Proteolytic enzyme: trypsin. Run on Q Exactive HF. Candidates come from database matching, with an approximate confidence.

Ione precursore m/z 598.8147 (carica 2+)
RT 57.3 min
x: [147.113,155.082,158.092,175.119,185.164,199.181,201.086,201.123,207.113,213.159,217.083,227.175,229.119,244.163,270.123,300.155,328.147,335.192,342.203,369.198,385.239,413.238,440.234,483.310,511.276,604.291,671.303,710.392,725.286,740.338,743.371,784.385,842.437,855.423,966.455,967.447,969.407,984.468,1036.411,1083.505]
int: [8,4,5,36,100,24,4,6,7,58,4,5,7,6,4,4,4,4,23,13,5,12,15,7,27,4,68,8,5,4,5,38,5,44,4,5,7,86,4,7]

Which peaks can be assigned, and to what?
| m/z | ion |
|---|---|
| 175.119 | y1 |
| 369.198 | y3 |
| 440.234 | y4 |
| 511.276 | y5 |
| 671.303 | y6 |
| 784.385 | y7 |
| 855.423 | y8 |
| 984.468 | y9 |
| 213.159 | b2 |
| 342.203 | b3 |
| 413.238 | b4 |
| 158.092 | y1-17 |
| 966.455 | y9-18 |
| 967.447 | y9-17 |
| 185.164 | a2 |
| 201.086 | internal-EA |
| 201.123 | internal-VE-28 |
| 229.119 | internal-VE |
| 300.155 | internal-VEA |

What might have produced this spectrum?
LVEALC(+57.02)AAGHR (0.99)